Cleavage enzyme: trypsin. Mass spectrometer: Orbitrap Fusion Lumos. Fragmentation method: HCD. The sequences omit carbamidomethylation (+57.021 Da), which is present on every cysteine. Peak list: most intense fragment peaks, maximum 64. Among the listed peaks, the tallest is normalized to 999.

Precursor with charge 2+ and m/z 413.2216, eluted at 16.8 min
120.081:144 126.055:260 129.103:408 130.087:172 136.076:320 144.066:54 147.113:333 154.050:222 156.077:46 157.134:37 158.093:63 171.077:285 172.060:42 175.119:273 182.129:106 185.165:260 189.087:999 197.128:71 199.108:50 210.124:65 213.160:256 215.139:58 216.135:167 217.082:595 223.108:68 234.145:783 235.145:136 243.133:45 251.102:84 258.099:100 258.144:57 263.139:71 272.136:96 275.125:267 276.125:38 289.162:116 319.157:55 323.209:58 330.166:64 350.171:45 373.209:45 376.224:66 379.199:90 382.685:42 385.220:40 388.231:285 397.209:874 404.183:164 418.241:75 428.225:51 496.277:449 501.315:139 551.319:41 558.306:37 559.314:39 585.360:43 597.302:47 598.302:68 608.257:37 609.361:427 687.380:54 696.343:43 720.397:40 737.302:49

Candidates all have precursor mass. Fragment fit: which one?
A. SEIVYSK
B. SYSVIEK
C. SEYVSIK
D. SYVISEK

It's A: SEIVYSK. In terms of matched b and y ions, the counts are 7 for A, 2 for B, 3 for C and 3 for D.

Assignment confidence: confident
Fragment assignments: 129.10 -> y1-H2O | 130.09 -> y1-NH3 | 136.08 -> imm Y | 147.11 -> y1 | 185.17 -> int(IV-CO) | 189.09 -> a2 | 213.16 -> int(IV) | 215.14 -> int(EI-CO) | 216.14 -> y2-H2O | 217.08 -> b2 | 223.11 -> int(YS-CO) | 234.15 -> y2 | 235.15 -> int(VY-CO) | 243.13 -> int(EI) | 251.10 -> int(YS) | 263.14 -> int(VY) | 330.17 -> b3 | 350.17 -> int(VYS) | 376.22 -> int(IVY) | 379.20 -> y3-H2O | 397.21 -> y3 | 496.28 -> y4 | 609.36 -> y5 | 720.40 -> y6-H2O